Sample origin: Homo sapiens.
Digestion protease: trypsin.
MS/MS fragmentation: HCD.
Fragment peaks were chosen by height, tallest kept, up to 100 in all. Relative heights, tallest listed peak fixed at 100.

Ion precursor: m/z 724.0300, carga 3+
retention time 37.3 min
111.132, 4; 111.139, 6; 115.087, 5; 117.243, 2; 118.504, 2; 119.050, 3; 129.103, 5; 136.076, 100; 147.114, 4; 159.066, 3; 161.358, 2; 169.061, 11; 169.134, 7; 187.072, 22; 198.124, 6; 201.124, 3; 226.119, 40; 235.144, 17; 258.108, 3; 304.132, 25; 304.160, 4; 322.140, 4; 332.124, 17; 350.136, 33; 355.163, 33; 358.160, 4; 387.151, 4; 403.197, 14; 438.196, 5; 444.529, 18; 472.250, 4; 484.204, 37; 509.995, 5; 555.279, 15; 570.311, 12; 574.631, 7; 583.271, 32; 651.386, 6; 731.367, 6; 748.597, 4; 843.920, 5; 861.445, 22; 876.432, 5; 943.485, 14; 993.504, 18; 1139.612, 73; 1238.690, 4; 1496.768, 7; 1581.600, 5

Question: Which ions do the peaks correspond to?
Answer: 147.114 y1 +K, 651.386 y5, 943.485 y7 +YE, 472.250 y7++, 1139.612 y9 +PV, 570.311 y9++, 1238.690 y10 +V, 1496.768 y12 +EE, 861.445 y14++ +PQ, 187.072 b2 +EG, 350.136 b3 +Y, 129.103 y1-H2O, 169.061 b2-H2O, 332.124 b3-H2O, 322.140 a3, 198.124 PQ-CO internal, 226.119 PQ internal, 258.108 QE internal, 355.163 PQE internal, 358.160 EEV internal, 387.151 QEE internal, 484.204 PQEE internal, 583.271 PQEEV internal, 136.076 immonium Y

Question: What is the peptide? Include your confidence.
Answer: EGYVPQEEVPVYENKYVK, probability 0.99

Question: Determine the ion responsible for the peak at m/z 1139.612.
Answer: mz=1139.612; ion=y9; description=the last 9 residues (PVYENKYVK), charge 1+

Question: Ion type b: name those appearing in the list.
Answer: b2 and b3.

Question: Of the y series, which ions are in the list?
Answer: y1, y5, y7, y9, y10, y12 and y14.